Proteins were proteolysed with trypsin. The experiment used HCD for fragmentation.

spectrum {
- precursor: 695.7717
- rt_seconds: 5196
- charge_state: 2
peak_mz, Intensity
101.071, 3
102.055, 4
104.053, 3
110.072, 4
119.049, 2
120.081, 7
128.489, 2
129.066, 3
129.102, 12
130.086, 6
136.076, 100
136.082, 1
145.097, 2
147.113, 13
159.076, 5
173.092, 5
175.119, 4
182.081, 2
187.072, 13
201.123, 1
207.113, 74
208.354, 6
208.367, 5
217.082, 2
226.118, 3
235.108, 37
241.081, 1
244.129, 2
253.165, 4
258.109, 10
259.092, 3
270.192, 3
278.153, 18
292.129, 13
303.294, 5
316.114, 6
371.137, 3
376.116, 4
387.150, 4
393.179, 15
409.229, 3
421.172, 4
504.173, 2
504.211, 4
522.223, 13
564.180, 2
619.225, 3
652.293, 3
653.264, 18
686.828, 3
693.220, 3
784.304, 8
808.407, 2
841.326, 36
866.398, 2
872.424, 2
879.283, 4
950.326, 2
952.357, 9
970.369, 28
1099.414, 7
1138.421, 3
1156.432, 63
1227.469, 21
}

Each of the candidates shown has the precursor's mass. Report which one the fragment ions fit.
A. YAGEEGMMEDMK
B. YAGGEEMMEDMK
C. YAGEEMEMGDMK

YAGEEGMMEDMK, labeled A. Matches among the b and y ions: 14 for A, 11 for B and 11 for C.

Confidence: 0.99
Annotation: {"int AG-CO": 101.07, "immonium E": 102.06, "immonium M": 104.05, "int AG": 129.07, "y1-H2O": 129.10, "y1-NH3": 130.09, "immonium Y": 136.08, "y1": 147.11, "int GE-CO": 159.08, "int GE": 187.07, "a2": 207.11, "b2": 235.11, "int EE-H2O": 241.08, "int AGE": 258.11, "int EE": 259.09, "y2": 278.15, "b3": 292.13, "int GEE": 316.11, "int MED": 376.12, "int AGEE": 387.15, "y3": 393.18, "b4": 421.17, "y4-H2O": 504.21, "y4": 522.22, "y5": 653.26, "y6": 784.30, "y7": 841.33, "y8-H2O": 952.36, "y8": 970.37, "y9": 1099.41, "y10-H2O": 1138.42, "y10": 1156.43, "y11": 1227.47}